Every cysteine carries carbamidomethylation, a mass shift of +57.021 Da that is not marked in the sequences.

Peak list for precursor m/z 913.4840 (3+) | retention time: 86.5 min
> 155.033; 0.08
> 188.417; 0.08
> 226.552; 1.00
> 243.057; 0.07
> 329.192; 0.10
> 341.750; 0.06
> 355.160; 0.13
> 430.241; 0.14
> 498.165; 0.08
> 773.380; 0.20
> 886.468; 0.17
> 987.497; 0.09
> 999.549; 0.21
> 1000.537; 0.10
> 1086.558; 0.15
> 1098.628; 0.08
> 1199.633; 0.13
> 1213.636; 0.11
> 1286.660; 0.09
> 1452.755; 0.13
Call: VVGVPHEDPGVISPAADVILEVDTPGR [0.90]
Mods: none | Calculated monoisotopic mass: 2737.4287 Da | Matched intensity: 54% | Source protein: DUF3798 domain-containing protein (CBS1_05965, A0ABX5QSL4) | Measured neutral mass: 2737.430 Da | Residues whose order the peaks leave open: V1-G10, P14-A16, E21-D23, P25-R27
Peaks accounted for:
> 155.033; 0.08 = unassigned
> 188.417; 0.08 = unassigned
> 226.552; 1.00 = unassigned
> 243.057; 0.07 = unassigned
> 329.192; 0.10 = y3
> 341.750; 0.06 = unassigned
> 355.160; 0.13 = internal PAAD
> 430.241; 0.14 = y4
> 498.165; 0.08 = unassigned
> 773.380; 0.20 = y7
> 886.468; 0.17 = y8
> 987.497; 0.09 = b10
> 999.549; 0.21 = y9
> 1000.537; 0.10 = unassigned
> 1086.558; 0.15 = b11
> 1098.628; 0.08 = y10
> 1199.633; 0.13 = b12
> 1213.636; 0.11 = y11
> 1286.660; 0.09 = b13
> 1452.755; 0.13 = y14

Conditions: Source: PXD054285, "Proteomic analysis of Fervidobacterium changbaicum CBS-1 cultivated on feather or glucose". This sample is of Fervidobacterium changbaicum origin. Protease used: trypsin. The spectra were recorded on Orbitrap Exploris 480.